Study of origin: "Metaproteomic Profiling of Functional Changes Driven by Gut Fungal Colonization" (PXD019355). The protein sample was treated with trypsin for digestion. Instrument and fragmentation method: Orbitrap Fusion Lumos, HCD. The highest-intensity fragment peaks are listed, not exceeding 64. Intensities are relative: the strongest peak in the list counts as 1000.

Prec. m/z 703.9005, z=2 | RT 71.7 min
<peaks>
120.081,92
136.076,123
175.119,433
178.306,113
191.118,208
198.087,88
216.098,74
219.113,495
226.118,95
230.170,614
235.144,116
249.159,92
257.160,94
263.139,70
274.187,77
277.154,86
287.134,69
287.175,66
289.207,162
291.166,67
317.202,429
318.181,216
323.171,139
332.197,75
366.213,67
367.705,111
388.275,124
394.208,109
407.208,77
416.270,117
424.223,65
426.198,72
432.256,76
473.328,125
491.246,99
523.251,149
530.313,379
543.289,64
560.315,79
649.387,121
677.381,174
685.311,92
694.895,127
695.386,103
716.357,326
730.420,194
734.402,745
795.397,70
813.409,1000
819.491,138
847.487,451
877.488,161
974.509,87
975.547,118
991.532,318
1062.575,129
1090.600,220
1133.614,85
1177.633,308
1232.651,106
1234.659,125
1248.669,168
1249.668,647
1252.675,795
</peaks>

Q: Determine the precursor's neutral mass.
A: Evaluating 2 × (m/z − 1.00728) gives 1405.786 Da.

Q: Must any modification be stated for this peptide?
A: Yes, the peptide has a TMT 6/10/11-plex tag on the N-terminus.

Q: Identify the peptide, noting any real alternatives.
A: [+229.1629]-SVNFGIQSAVR (0.99)

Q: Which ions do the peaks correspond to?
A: {"175.119": "y_1 +R", "274.187": "y_2 +V", "432.256": "y_4 +SA", "560.315": "y_5 +Q", "730.420": "y_7 +GI", "877.488": "y_8 +F", "991.532": "y_9 +N", "1090.600": "y_10 +V", "317.202": "b_1 +[+229.1629]-S", "416.270": "b_2 +V", "530.313": "b_3 +N", "677.381": "b_4 +F", "734.402": "b_5 +G", "847.487": "b_6 +I", "975.547": "b_7 +Q", "1062.575": "b_8 +S", "1133.614": "b_9 +A", "257.160": "y_2-NH3", "543.289": "y_5-NH3", "974.509": "y_9-NH3", "289.207": "a_1", "388.275": "a_2", "649.387": "a_4", "819.491": "a_6", "694.895": "precursor-H2O^2", "695.386": "precursor-NH3^2", "287.134": "int. QSA", "318.181": "int. FGI", "120.081": "F immonium", "230.170": "tag ion"}

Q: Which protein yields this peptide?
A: Bone marrow proteoglycan (Prg2, Q61878), residues 141 to 151.

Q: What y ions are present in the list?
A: y1, y2, y4, y5, y7, y8, y9 and y10.

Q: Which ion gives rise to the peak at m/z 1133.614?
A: m/z 1133.614 is identified as b_9, representing the first 9 residues (SVNFGIQSA), charge 1+.

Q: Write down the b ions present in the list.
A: b1, b2, b3, b4, b5, b6, b7, b8 and b9.